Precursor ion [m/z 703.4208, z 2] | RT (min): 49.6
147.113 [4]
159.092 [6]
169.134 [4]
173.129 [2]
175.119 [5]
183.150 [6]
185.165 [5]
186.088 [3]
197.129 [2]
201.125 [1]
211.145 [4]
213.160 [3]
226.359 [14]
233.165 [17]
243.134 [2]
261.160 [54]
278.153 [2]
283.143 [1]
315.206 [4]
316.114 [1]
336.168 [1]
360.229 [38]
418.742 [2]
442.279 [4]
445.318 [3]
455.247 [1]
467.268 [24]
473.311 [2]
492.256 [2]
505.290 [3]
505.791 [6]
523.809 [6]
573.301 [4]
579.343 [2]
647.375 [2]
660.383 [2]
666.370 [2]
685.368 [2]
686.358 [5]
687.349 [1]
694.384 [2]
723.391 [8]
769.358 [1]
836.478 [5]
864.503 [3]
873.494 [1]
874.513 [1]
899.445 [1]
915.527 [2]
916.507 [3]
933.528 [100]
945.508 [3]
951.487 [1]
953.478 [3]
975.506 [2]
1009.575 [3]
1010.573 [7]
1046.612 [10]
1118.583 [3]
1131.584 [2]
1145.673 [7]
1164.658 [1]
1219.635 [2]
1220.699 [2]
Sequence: FLVIPLGSHPVAR
Reliability: secure
Elemental formula: C67H108N18O15
Calculated mass: 1404.8242 Da
Bond coverage: 9 of 12
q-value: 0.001
Protein match: Phosphofurin acidic cluster sorting protein 2 (PACS2, Q86VP3)
Protein's organism: Homo sapiens
Neutral mass: 1404.827 Da
Residues whose order the peaks leave open: F1-L2, P10-A12
Fragment annotation: [(933.528, "y9"), (261.160, "b2"), (360.229, "b3"), (467.268, "y9^2"), (233.165, "a2"), (1046.612, "y10"), (723.391, "y7"), (1145.673, "y11"), (183.150, "internal-IP-CO"), (523.809, "y10^2"), (185.165, "internal-LV-CO"), (175.119, "y1"), (836.478, "y8"), (442.279, "y4"), (169.134, "internal-PV-CO"), (211.145, "internal-IP"), (916.507, "y9-NH3"), (445.318, "a4"), (213.160, "internal-LV"), (473.311, "b4"), (197.129, "internal-PV"), (666.370, "y6"), (579.343, "y5"), (492.256, "internal-PLGSH"), (418.742, "y8^2")]

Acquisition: The sample originates from Homo sapiens. The study tests whether a molecular glue-based PROTAC (CV2a), linking a 14-3-3/ERα stabilizer to a VHL ligand, stabilizes the 14-3-3/ERα complex in cells. MCF7 cells were treated with vehicle (DMSO) or 10 µM CV2a for 6 or 24 h, and endogenous 14-3-3 was immunoprecipitated and its interactors were profiled by label-free LC-MS/MS. Pan-14-3-3 antibody immunoprecipitation from 1 mg lysate on protein A/G magnetic beads, on-bead trypsin digestion, C18 desalting; nanoLC C18 50 cm, 68 min gradient, Orbitrap Exploris 480, DDA HCD positive mode. Conditions of this sample: strain: MCF7; material: cells; extract: pan-14-3-3 immunoprecipitation. Protein digestion was performed with trypsin. Instrument: Orbitrap Exploris 480, HCD.